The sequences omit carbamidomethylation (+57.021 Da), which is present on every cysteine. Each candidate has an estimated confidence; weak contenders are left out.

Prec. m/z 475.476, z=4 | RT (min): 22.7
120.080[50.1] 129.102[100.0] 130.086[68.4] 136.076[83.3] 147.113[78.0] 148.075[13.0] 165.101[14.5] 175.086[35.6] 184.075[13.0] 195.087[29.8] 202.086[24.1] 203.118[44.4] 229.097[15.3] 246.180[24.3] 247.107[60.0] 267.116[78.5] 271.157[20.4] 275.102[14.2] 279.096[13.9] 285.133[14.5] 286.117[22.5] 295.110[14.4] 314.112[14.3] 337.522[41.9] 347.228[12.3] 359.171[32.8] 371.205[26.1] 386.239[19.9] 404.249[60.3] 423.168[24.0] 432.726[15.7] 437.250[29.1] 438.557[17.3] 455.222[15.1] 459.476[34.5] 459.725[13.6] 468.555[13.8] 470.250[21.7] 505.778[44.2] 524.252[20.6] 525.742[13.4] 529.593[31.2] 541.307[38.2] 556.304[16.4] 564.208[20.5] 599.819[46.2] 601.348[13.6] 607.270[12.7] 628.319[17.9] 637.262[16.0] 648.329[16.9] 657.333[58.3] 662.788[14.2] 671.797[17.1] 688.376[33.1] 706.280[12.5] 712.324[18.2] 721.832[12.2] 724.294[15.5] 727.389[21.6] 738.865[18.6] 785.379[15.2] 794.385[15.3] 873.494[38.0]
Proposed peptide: M[Oxidation]FQYDSTHGKFHGTVK
Reliability: firm, 99%
Modified residues: oxidation on M1 | Elemental formula: C85H123N23O25S | Calculated monoisotopic mass: 1897.8781 Da | Explained intensity: 69% | Bonds covered: 13 of 15 | From protein: Glyceraldehyde-3-phosphate dehydrogenase (GAPDH, P04406) | Protein's organism: Homo sapiens | Observed mass: 1897.875 Da | Order taken from the database: M1-F2, G9-K10
Labelled peaks:
- y1, 147.113
- y2, 246.180
- y3, 347.228
- y4, 404.249
- y5, 541.307
- y5 2+, 271.157
- y6, 688.376
- y8, 873.494
- y8 2+, 437.250
- y9 2+, 505.778
- y9 3+, 337.522
- y10 2+, 556.304
- y10 3+, 371.205
- y11 2+, 599.819
- y12 2+, 657.333
- y12 3+, 438.557
- y13 2+, 738.865
- b2, 295.110
- b3, 423.168
- y1-H2O, 129.102
- y1-NH3, 130.086
- y4-H2O, 386.239
- y12-H2O 2+, 648.329
- y14-NH3 2+, 794.385
- b3-CH4SO, 359.171
- b5-CH4SO, 637.262
- b6-CH4SO, 724.294
- a2, 267.116
- parent-CH4SO 4+, 459.476
- int(HG), 195.087
- int(YD), 279.096
- int(FH), 285.133
- int(HGKF), 470.250
- immonium F, 120.080
- immonium Y, 136.076
- parent-CH4SO 4+ iso1, 459.725

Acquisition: Taxonomy: Homo sapiens. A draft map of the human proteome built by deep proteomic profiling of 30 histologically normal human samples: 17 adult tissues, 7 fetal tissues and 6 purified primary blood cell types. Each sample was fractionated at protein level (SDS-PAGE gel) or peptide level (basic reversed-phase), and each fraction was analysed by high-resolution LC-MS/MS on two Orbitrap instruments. Experimental condition: clinical group: histologically normal; time: fetal; material: heart; extract: basic reversed-phase peptide fractionation; method: basic reversed-phase fractionation, LTQ Orbitrap Elite; fraction: 10. Fragmented using HCD.